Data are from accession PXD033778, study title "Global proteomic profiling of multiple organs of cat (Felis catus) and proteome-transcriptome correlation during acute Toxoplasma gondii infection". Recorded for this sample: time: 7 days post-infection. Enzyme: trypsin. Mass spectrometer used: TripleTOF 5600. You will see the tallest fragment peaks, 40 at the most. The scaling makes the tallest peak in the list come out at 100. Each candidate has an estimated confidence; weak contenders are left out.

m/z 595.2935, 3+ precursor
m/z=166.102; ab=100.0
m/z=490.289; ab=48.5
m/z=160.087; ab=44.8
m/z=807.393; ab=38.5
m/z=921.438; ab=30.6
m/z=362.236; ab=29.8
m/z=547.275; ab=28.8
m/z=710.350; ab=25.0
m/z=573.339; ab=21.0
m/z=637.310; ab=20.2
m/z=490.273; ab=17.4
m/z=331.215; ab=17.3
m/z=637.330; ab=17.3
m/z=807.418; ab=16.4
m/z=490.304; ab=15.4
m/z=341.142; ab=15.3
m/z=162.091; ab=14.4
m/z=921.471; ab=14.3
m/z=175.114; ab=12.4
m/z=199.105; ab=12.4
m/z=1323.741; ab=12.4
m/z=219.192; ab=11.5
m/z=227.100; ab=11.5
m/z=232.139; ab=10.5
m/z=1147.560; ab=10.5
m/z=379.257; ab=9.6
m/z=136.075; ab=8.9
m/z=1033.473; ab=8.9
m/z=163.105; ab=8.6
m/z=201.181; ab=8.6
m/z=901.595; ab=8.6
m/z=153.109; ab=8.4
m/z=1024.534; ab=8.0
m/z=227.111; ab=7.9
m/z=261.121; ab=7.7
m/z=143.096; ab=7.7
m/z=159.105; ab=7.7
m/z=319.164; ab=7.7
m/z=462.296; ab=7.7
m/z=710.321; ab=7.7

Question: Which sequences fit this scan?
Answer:
#1 [iTRAQ8plex]-GQM[Oxidation]PENPYSEVGR (99%)

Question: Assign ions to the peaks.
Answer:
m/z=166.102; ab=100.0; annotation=unknown
m/z=490.289; ab=48.5; annotation=b2
m/z=160.087; ab=44.8; annotation=unknown
m/z=807.393; ab=38.5; annotation=y7
m/z=921.438; ab=30.6; annotation=y8
m/z=362.236; ab=29.8; annotation=b1
m/z=547.275; ab=28.8; annotation=y5
m/z=710.350; ab=25.0; annotation=y6
m/z=573.339; ab=21.0; annotation=unknown
m/z=637.310; ab=20.2; annotation=unknown
m/z=490.273; ab=17.4; annotation=unknown
m/z=331.215; ab=17.3; annotation=y3
m/z=637.330; ab=17.3; annotation=b3
m/z=807.418; ab=16.4; annotation=unknown
m/z=490.304; ab=15.4; annotation=unknown
m/z=341.142; ab=15.3; annotation=unknown
m/z=162.091; ab=14.4; annotation=unknown
m/z=921.471; ab=14.3; annotation=unknown
m/z=175.114; ab=12.4; annotation=unknown
m/z=199.105; ab=12.4; annotation=unknown
m/z=1323.741; ab=12.4; annotation=unknown
m/z=219.192; ab=11.5; annotation=unknown
m/z=227.100; ab=11.5; annotation=unknown
m/z=232.139; ab=10.5; annotation=y2
m/z=1147.560; ab=10.5; annotation=y10
m/z=379.257; ab=9.6; annotation=unknown
m/z=136.075; ab=8.9; annotation=imm Y
m/z=1033.473; ab=8.9; annotation=y9-NH3
m/z=163.105; ab=8.6; annotation=unknown
m/z=201.181; ab=8.6; annotation=unknown
m/z=901.595; ab=8.6; annotation=unknown
m/z=153.109; ab=8.4; annotation=unknown
m/z=1024.534; ab=8.0; annotation=unknown
m/z=227.111; ab=7.9; annotation=unknown
m/z=261.121; ab=7.7; annotation=unknown
m/z=143.096; ab=7.7; annotation=unknown
m/z=159.105; ab=7.7; annotation=unknown
m/z=319.164; ab=7.7; annotation=unknown
m/z=462.296; ab=7.7; annotation=a2
m/z=710.321; ab=7.7; annotation=unknown

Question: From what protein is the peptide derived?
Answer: SH3 and multiple ankyrin repeat domains 2 (SHANK2, A0ABI7W471), residues 981 to 993.

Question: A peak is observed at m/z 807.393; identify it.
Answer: m/z 807.393, ion y7, the last 7 residues (PYSEVGR), charge 1+.